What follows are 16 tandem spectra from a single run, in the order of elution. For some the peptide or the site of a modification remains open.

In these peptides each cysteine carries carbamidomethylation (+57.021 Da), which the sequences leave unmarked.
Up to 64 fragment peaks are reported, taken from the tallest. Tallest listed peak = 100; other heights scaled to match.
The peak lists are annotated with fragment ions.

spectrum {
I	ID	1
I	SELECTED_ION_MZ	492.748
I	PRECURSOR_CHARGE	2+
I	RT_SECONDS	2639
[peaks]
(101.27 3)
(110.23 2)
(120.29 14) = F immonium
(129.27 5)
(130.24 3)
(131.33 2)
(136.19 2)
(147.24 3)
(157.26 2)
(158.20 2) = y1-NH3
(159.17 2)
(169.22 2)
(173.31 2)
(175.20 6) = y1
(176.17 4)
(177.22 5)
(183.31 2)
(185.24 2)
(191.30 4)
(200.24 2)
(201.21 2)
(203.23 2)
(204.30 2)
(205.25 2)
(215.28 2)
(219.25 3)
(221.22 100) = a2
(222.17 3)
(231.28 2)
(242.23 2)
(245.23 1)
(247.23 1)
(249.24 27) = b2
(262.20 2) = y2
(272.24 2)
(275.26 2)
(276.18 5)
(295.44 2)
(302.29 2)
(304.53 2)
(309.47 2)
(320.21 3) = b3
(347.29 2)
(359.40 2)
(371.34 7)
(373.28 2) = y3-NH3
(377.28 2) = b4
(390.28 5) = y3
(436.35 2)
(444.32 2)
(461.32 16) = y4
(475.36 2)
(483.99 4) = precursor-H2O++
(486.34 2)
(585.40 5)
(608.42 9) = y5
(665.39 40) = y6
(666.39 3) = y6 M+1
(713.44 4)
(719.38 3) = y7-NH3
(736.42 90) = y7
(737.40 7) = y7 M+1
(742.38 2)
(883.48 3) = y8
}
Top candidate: TFAGFAQSR [very high, 99%]

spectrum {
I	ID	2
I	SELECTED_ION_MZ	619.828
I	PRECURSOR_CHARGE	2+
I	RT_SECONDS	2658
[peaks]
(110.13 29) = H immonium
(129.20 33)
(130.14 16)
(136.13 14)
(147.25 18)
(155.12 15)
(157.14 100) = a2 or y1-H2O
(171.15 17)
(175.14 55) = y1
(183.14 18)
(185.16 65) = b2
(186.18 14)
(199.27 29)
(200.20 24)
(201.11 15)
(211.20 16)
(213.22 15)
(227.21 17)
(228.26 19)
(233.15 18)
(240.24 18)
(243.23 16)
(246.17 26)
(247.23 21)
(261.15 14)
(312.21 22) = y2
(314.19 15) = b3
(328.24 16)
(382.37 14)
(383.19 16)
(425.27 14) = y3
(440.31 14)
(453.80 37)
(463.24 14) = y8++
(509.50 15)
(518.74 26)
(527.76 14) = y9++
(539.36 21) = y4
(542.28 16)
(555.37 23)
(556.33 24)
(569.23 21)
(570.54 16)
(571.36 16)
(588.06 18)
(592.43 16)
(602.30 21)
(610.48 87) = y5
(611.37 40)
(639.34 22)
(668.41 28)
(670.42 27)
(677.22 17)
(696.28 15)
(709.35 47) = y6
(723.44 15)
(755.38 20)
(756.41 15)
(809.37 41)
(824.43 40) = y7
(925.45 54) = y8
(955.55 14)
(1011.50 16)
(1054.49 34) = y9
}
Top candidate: ALETDVANLHR [very high, 99%]

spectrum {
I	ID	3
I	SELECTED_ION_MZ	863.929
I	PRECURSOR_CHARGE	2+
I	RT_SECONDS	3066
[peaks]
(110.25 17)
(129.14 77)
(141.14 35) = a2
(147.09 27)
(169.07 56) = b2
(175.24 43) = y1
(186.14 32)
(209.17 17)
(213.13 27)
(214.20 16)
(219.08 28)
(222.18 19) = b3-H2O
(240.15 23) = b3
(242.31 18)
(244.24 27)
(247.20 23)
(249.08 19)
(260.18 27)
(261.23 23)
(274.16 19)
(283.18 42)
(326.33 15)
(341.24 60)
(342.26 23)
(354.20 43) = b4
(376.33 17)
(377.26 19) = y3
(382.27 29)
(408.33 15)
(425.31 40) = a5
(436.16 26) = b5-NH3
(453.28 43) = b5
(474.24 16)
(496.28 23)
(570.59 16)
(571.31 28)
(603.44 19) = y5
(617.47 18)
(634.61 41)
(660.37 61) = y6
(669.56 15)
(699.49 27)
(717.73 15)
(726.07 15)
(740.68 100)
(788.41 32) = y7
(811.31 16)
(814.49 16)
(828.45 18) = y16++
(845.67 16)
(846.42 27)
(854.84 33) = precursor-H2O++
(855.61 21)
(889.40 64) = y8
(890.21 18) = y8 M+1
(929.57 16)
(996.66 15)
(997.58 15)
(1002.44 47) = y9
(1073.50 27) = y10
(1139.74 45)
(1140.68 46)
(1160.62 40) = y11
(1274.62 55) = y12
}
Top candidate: APANVNSALTQGPEMAR [very high, 99%]

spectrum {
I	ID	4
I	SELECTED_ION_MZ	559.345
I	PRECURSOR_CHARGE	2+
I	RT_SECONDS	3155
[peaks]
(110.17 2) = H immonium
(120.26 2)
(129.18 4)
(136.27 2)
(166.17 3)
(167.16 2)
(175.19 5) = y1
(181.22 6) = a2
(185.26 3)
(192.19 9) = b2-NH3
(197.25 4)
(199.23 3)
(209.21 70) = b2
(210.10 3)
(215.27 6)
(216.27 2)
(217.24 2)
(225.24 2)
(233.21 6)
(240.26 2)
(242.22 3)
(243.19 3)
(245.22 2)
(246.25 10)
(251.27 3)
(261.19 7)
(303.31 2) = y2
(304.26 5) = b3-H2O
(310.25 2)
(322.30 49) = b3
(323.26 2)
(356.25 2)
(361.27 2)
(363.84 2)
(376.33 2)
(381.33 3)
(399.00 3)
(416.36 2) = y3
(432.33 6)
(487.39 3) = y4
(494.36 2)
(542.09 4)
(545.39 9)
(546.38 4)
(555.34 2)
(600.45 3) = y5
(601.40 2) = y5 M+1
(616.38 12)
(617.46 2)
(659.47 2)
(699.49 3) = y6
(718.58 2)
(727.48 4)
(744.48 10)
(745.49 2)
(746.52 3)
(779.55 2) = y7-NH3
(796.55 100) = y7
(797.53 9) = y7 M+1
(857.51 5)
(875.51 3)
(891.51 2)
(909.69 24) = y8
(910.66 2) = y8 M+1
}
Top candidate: AHLPVLAIQR [very high, 99%]

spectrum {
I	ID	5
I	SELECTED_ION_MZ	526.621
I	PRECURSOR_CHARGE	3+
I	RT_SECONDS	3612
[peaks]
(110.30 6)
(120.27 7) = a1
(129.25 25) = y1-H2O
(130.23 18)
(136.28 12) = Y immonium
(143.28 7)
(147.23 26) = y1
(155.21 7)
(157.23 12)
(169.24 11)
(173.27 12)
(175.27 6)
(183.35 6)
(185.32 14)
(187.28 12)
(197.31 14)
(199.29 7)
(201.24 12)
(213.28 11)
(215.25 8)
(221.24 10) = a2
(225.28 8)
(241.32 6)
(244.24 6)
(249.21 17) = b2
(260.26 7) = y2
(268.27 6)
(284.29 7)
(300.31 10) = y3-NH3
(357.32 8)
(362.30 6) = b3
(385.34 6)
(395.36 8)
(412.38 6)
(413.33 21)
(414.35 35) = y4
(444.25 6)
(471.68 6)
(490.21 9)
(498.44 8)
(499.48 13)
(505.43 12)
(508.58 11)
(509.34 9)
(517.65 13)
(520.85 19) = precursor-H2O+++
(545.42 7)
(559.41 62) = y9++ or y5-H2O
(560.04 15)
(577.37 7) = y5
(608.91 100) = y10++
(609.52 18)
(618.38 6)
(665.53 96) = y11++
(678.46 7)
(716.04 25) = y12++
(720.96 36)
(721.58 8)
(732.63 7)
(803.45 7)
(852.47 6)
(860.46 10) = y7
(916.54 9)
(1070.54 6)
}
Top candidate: M(+15.99)TLVTRPWYPGLK [very high, 99%]

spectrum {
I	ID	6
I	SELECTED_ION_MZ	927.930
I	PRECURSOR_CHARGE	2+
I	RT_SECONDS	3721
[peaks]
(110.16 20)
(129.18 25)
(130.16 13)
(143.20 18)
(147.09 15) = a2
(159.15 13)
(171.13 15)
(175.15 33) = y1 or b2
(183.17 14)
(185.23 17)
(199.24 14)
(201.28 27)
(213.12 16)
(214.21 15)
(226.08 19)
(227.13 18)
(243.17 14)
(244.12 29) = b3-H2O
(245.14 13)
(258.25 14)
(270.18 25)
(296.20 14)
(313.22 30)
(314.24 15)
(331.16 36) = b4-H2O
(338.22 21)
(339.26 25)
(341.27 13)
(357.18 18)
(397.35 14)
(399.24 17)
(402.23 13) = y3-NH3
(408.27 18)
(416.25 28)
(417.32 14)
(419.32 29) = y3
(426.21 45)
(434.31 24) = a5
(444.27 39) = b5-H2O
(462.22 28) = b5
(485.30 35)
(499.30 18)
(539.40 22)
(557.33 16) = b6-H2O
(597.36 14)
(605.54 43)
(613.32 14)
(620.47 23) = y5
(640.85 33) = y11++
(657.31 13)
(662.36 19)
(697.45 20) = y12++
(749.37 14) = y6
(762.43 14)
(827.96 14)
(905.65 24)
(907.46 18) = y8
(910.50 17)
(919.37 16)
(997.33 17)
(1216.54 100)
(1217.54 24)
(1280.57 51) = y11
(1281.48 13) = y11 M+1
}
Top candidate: SSSSLLPEM(+15.99)SAESNPFR [high, 90%]

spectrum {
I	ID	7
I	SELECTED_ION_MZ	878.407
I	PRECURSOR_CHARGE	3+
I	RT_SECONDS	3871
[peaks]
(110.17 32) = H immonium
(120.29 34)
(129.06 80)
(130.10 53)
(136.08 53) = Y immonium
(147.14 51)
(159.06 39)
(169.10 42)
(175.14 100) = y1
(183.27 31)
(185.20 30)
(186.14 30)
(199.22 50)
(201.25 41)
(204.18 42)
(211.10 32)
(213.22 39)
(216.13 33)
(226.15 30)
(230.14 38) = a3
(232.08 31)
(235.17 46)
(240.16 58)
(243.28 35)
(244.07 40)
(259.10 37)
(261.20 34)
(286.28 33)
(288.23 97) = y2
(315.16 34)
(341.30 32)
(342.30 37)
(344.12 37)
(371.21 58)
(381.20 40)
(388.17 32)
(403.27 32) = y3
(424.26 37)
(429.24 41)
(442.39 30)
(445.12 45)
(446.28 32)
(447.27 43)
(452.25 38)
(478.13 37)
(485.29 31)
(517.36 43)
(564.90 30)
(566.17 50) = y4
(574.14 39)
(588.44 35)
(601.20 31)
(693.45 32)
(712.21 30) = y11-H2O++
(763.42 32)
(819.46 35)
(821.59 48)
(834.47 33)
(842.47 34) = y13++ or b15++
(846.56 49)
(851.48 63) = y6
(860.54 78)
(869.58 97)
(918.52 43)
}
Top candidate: GTVTNPHQDKNCTDDVWVYDLR [high, 90%]

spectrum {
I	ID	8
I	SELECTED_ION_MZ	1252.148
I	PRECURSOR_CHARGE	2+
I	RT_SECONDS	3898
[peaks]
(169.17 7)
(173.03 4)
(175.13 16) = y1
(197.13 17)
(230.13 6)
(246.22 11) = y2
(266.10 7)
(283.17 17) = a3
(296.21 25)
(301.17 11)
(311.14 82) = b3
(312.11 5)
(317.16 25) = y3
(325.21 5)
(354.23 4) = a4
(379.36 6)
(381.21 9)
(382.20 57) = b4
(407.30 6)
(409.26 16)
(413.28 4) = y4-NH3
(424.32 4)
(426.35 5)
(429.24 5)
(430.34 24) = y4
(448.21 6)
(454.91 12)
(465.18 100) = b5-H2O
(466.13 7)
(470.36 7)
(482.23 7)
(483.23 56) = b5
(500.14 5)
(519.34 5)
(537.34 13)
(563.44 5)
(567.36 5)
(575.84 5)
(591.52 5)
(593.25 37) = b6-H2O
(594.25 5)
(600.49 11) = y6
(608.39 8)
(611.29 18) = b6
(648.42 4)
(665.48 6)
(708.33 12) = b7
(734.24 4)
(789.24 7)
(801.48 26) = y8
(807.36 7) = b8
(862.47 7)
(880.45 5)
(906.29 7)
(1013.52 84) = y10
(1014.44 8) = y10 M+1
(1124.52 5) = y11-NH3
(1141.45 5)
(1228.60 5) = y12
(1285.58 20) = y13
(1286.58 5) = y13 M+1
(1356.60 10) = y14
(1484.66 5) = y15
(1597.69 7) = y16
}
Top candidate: (-17.03)-QAQATQPVVIQAGSQPDNSAVIAAR [very high, 99%]

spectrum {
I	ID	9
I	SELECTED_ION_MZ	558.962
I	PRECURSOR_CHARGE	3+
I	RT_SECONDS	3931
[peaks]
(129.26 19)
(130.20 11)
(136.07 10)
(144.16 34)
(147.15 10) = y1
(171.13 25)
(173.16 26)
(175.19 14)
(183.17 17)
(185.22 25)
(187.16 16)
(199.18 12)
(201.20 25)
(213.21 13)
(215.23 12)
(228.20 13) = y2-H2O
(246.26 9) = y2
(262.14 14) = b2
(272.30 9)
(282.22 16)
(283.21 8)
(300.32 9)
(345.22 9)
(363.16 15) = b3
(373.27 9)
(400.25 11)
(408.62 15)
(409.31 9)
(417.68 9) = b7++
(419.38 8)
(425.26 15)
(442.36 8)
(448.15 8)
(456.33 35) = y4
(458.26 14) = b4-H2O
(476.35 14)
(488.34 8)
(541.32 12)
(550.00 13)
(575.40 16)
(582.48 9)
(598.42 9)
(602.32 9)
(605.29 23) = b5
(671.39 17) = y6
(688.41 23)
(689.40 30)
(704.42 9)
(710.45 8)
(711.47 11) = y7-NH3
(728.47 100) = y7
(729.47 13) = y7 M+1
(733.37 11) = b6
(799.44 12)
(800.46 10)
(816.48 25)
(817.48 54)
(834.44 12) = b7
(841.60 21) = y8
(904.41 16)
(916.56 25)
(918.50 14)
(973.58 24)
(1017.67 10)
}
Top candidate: M(+15.99)NTLEQTIGNTPLVK [very high, 99%]

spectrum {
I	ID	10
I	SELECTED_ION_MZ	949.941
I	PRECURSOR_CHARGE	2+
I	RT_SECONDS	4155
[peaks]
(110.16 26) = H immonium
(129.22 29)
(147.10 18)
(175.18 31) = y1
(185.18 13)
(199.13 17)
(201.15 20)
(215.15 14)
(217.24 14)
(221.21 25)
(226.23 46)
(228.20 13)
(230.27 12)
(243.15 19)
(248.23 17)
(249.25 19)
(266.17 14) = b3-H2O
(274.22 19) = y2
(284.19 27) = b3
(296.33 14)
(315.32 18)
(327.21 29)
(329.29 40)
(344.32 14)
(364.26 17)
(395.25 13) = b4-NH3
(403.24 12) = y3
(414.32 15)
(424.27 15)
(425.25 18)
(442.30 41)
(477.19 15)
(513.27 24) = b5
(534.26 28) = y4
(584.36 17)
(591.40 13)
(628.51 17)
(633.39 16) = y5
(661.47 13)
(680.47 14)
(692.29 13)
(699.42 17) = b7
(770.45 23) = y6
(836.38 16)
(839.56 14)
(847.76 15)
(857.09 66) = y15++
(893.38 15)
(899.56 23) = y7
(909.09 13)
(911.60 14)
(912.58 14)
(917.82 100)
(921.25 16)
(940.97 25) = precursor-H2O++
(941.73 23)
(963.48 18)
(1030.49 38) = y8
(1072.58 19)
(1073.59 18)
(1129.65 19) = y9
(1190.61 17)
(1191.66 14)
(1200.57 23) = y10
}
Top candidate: DAPQTDAAVMEHVMEVR [very high, 99%]

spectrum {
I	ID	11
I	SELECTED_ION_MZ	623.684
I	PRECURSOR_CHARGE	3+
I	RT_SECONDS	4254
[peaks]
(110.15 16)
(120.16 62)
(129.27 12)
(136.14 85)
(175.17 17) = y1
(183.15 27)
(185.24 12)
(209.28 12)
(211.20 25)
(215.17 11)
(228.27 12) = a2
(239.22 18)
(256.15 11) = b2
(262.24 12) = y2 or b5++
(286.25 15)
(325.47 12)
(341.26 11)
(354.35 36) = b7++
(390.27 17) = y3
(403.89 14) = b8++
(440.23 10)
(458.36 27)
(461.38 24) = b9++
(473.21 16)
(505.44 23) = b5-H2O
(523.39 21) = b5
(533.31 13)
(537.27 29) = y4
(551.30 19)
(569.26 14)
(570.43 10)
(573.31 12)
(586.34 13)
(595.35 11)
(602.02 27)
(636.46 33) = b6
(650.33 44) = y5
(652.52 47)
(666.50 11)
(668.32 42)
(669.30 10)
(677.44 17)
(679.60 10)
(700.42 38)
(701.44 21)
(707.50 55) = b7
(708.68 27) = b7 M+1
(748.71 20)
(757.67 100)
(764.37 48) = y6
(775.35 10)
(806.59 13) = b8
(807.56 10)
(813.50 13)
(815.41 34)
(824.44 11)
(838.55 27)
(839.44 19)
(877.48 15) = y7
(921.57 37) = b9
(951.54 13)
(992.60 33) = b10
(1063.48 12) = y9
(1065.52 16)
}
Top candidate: VRPGILAVDALNLM(+15.99)QSR [very high, 99%]

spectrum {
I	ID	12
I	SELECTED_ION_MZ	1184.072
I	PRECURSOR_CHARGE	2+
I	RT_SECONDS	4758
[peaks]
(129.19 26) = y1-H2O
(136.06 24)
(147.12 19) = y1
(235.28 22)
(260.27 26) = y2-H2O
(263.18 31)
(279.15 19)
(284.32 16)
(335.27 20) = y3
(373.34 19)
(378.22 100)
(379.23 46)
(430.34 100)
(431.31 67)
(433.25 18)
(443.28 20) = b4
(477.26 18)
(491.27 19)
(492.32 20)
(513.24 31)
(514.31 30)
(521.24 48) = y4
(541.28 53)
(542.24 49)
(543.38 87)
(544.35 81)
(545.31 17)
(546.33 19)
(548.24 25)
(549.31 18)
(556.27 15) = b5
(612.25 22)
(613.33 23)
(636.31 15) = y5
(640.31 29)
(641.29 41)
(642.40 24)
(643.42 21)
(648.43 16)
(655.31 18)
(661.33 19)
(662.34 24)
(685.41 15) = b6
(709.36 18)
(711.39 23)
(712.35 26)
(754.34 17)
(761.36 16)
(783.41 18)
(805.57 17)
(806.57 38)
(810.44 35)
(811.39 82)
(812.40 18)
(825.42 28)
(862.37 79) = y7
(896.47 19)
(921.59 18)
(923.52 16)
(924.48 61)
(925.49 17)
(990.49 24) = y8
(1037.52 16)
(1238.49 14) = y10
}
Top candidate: AKQDLEMEALTFKPEDWGMK [high, 90%]

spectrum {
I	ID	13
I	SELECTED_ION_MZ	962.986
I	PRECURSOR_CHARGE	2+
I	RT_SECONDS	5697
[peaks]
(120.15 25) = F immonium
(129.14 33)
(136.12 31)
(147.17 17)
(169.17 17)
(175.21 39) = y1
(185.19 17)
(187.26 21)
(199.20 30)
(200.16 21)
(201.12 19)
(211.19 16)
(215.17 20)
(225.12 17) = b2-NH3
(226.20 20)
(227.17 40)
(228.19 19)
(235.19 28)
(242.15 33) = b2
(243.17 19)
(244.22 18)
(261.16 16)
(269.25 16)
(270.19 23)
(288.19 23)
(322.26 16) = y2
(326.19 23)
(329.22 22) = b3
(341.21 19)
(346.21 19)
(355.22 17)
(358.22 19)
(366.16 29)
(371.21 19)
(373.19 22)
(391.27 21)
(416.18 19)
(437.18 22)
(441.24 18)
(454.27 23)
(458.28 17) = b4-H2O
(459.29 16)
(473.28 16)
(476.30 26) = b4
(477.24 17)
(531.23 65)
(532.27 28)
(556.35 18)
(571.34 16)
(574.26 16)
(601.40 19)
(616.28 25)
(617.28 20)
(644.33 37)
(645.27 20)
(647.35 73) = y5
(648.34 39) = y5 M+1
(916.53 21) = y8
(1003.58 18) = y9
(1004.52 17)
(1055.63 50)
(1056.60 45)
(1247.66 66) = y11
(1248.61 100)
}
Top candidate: LQSM(+15.99)MAPFSGLVPEVFR [moderate, 80%] or LQSMM(+15.99)APFSGLVPEVFR [very low, 20%]

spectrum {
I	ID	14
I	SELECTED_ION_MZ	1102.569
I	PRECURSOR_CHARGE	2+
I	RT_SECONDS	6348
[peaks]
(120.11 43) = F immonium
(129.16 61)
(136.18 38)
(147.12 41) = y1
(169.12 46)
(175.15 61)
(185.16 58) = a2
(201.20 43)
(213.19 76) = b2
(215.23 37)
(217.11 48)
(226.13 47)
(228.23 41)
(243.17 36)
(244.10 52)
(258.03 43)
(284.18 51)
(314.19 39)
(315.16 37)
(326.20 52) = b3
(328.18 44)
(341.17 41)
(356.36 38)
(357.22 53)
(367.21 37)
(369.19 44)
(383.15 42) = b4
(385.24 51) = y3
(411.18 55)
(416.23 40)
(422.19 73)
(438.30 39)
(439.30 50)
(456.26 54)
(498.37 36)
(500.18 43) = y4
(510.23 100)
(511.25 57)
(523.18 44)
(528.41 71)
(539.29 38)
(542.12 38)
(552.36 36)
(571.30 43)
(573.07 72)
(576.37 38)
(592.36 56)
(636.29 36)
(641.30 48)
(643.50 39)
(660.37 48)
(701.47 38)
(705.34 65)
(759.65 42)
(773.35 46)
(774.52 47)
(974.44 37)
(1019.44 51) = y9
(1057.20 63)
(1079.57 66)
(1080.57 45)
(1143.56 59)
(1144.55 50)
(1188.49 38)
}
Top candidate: IVLGGEALDGFISLGFDDHTK [high, 90%]

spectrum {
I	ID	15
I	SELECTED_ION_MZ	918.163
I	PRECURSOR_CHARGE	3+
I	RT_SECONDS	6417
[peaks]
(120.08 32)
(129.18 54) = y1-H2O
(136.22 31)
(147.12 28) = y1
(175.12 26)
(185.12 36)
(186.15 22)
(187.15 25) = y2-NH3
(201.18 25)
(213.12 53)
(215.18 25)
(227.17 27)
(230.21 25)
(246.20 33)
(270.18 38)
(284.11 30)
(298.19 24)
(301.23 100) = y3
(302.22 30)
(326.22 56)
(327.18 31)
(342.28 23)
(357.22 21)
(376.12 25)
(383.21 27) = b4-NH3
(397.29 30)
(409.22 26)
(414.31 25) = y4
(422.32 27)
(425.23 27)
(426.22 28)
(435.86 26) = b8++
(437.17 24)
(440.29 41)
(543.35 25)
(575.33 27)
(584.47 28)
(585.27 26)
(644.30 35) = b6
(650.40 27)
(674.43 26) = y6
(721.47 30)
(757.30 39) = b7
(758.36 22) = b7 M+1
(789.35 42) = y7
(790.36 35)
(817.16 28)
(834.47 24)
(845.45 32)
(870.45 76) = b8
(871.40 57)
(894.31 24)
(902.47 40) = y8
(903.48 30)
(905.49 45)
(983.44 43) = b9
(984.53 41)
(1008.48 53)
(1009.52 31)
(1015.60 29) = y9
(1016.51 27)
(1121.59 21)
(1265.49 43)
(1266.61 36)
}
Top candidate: GDRAEDLILTTQPDLVLLDIM(+15.99)LPGK [very high, 99%]

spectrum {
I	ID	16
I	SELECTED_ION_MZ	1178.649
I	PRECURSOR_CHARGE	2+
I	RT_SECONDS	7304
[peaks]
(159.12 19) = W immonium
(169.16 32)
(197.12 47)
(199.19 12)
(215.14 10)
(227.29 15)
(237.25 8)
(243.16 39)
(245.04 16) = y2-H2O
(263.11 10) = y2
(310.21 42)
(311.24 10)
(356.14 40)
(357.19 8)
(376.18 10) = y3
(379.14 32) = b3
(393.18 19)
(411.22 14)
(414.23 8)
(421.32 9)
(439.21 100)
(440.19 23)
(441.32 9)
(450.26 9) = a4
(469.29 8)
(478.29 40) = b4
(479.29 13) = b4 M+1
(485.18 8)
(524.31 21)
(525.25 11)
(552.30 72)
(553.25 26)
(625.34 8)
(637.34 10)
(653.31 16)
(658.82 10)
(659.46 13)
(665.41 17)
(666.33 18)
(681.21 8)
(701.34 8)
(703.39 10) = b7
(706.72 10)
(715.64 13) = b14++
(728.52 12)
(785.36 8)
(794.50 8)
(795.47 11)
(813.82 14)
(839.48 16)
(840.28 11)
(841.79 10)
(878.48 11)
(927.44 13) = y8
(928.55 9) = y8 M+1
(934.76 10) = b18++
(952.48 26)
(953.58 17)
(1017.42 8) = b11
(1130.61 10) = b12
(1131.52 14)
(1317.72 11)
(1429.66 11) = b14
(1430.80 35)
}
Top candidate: IQHVPGATVGGIWIPVIELIED [very high, 99%]

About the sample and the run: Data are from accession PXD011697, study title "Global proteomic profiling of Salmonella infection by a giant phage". Sample species: Salmonella phage SPN3US. Experimental condition: material: cells; medium: M9CA medium with glucose. Digestion protease: trypsin. MS instrument: Orbitrap Fusion Lumos. Expect fragment mass errors of up to 0.5 m/z.